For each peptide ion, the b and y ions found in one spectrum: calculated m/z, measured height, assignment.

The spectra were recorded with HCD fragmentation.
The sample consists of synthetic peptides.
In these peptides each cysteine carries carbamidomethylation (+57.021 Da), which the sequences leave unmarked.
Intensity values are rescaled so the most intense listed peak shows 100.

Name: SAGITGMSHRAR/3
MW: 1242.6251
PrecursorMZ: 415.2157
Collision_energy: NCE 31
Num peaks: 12
159.08 18 b2
175.12 11 y1
216.10 9 b3
246.16 3 y2
379.20 2 y6²⁺
407.71 13 y7²⁺
458.23 58 y8²⁺
514.77 11 y9²⁺
535.26 5 b11²⁺
543.29 100 y10²⁺
578.80 11 y11²⁺
626.35 1 y5

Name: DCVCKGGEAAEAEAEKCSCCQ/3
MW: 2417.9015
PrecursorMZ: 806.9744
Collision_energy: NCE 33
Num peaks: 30
147.08 87 y1
276.06 87 b2
307.11 100 y2
375.13 35 b3
453.68 20 b8²⁺
467.14 25 y3
489.19 41 b9²⁺
521.69 3 y8²⁺
524.71 39 b10²⁺
535.16 17 b4
554.17 6 y4
589.23 34 b11²⁺
624.75 10 b12²⁺
689.27 12 b13²⁺
714.20 16 y5
720.28 8 b6
777.30 9 b7
842.30 48 y6
906.34 24 b8
933.38 4 b17²⁺
971.34 28 y7
976.89 5 b18²⁺
977.38 31 b9
1042.38 38 y8
1048.42 24 b10
1171.42 13 y9
1177.46 14 b11
1242.45 8 y10
1248.50 5 b12
1371.50 3 y11

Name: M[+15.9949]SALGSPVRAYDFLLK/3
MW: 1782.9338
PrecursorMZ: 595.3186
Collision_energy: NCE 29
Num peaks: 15
147.11 12 y1
235.07 28 b2
260.20 10 y2
306.11 21 b3
373.28 2 y3
419.20 3 b4
520.35 12 y4
611.35 14 y10²⁺
632.80 2 b12²⁺
654.87 13 y11²⁺
683.38 100 y12²⁺
706.34 1 b13²⁺
739.92 64 y13²⁺
775.44 45 y14²⁺
818.96 24 y15²⁺

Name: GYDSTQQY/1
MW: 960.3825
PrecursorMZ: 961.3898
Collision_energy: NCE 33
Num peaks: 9
182.08 54 y1
221.09 72 b2
310.14 40 y2
336.12 100 b3
423.15 37 b4
438.20 22 y3
524.20 36 b5
652.26 22 b6
780.32 19 b7

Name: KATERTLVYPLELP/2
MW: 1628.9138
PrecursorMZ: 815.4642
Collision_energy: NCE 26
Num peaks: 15
116.07 11 y1
229.15 12 y2
531.80 5 b9²⁺
568.33 7 y5
580.33 7 b10²⁺
636.87 12 b11²⁺
687.38 7 b6
701.39 88 b12²⁺
731.40 5 y6
757.93 100 b13²⁺
800.46 2 b7
899.53 13 b8
1062.59 23 b9
1272.73 3 b11
1401.77 6 b12

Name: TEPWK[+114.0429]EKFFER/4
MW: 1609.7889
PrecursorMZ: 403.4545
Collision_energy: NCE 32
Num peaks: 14
175.12 37 y1
226.12 3 y3²⁺
231.10 45 b2
299.65 6 y4²⁺
304.16 23 y2
363.70 13 y5²⁺
451.23 82 y3
460.91 31 y9³⁺
549.29 45 y7²⁺
598.30 100 y4
642.33 60 y8²⁺
726.39 36 y5
855.44 56 y6
1097.57 7 y7

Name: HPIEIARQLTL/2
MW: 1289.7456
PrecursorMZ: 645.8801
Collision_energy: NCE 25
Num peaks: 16
132.10 2 y1
233.15 10 y2
235.12 76 b2
348.20 5 b3
473.27 4 b8²⁺
477.25 3 b4
529.81 19 b9²⁺
577.35 100 y10²⁺
580.33 35 b10²⁺
630.39 5 y5
701.43 11 y6
814.51 11 y7
943.56 34 y8
1056.64 83 y9
1058.61 5 b9
1153.69 58 y10

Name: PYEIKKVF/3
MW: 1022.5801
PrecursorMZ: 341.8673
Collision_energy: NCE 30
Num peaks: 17
166.09 100 y1
197.13 6 y3²⁺
261.12 76 b2
261.18 5 y4²⁺
265.15 10 y2
317.72 21 y5²⁺
380.22 14 b6²⁺
382.24 6 y6²⁺
390.17 71 b3
393.25 41 y3
429.76 5 b7²⁺
463.77 33 y7²⁺
503.25 11 b4
521.34 46 y4
631.34 3 b5
634.43 17 y5
763.47 14 y6

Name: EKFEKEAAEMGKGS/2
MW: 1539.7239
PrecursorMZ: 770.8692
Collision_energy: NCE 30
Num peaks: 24
258.14 39 b2
291.17 79 y3
348.19 74 y4
405.21 79 b3
479.23 73 y5
534.26 47 b4
608.27 30 y6
642.30 100 y12²⁺
662.35 23 b5
679.31 40 y7
689.84 87 b12²⁺
706.35 51 y13²⁺
718.35 80 b13²⁺
750.35 54 y8
791.39 30 b6
862.43 30 b7
879.39 57 y9
933.47 23 b8
1007.48 66 y10
1062.51 69 b9
1136.53 47 y11
1193.55 89 b10
1250.57 57 b11
1283.59 87 y12

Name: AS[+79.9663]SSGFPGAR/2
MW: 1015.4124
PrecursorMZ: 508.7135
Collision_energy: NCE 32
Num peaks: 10
175.12 6 y1
239.04 2 b2
274.15 2 y5²⁺
303.18 6 y3
346.18 1 y7²⁺
400.23 100 y4
547.30 15 y5
604.32 40 y6
691.35 33 y7
778.38 12 y8